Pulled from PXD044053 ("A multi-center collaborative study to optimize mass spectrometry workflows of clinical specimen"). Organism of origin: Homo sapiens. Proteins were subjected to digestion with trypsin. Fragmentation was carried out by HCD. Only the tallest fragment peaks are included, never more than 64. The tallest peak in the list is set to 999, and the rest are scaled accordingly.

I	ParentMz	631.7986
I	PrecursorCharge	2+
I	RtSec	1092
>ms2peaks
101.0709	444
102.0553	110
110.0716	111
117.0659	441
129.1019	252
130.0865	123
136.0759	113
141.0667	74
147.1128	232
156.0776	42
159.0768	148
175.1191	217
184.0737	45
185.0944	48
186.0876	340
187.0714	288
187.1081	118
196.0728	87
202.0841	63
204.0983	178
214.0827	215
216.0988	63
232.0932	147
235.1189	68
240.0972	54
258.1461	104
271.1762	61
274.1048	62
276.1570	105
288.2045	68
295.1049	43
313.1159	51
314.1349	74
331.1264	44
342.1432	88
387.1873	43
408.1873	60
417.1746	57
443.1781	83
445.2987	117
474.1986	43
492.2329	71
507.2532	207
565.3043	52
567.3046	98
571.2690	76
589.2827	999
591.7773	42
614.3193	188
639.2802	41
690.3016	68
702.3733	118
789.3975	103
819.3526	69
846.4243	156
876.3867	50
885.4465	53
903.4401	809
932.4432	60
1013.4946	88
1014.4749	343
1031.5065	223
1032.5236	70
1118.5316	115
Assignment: (cam)-SSQGGSLPSEEK (likely, 80%) or another sequence or form (long shot, 20%)
Measured neutral mass: 1261.583 Da
Peaks accounted for:
101.0709,immonium Q
102.0553,immonium E
117.0659,a1
129.1019,y1-H2O
130.0865,y1-NH3
147.1128,y1
184.0737,int. GGS-H2O
185.0944,int. PS
186.0876,int. QG
202.0841,int. GGS
204.0983,a2
214.0827,b2-H2O
216.0988,int. SQ
232.0932,b2
258.1461,y2-H2O
276.1570,y2
314.1349,int. PSE
342.1432,b3-H2O
387.1873,y3-H2O
417.1746,b4
443.1781,int. PSEE
474.1986,b5
492.2329,y4
507.2532,y10-H2O++
571.2690,y5-H2O
589.2827,y5
702.3733,y6
789.3975,y7
846.4243,y8
885.4465,y9-H2O
903.4401,y9
1013.4946,y10-H2O
1014.4749,y10-NH3
1031.5065,y10
1118.5316,y11